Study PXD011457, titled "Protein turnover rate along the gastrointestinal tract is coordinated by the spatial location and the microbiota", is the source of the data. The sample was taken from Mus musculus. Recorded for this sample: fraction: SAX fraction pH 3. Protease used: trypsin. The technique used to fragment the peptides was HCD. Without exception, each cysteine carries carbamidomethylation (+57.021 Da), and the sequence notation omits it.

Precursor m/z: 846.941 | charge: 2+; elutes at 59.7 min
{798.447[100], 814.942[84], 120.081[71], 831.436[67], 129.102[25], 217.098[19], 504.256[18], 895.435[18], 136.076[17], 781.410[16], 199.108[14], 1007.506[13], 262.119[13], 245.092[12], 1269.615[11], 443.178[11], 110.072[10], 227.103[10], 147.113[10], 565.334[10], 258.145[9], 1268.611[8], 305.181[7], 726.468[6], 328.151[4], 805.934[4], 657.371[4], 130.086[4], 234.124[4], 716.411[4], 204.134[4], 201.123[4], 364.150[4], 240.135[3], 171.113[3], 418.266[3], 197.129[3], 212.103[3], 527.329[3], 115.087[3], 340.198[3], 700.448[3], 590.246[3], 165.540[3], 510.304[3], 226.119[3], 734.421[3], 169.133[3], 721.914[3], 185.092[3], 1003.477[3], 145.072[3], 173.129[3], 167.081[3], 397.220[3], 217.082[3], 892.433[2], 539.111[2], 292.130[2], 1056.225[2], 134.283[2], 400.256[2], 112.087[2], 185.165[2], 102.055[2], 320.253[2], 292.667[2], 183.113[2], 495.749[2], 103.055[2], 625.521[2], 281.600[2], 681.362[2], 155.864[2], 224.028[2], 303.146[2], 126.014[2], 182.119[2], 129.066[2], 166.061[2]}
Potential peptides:
1) LGSLRVGDPVYRM[Oxidation]VD: 90%
Mods: oxidation on M13
Calculated monoisotopic mass: 1691.8665 Da
Cleavages seen: 5 of 14
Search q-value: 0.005
Stretches of unproven order: L1-G2, L4-R5, V6-D8, P9-R12, M13-D15
Fragment assignments: 112.087 imm. R-NH3, 136.076 imm. Y, 171.113 b2, 240.135 b3-H2O, 258.145 b3, 510.304 b5-NH3, 527.329 b5, 657.371 b12++, 798.447 b8, 814.942 parent-CH4SO++, 831.436 y7-CH4SO, 895.435 y7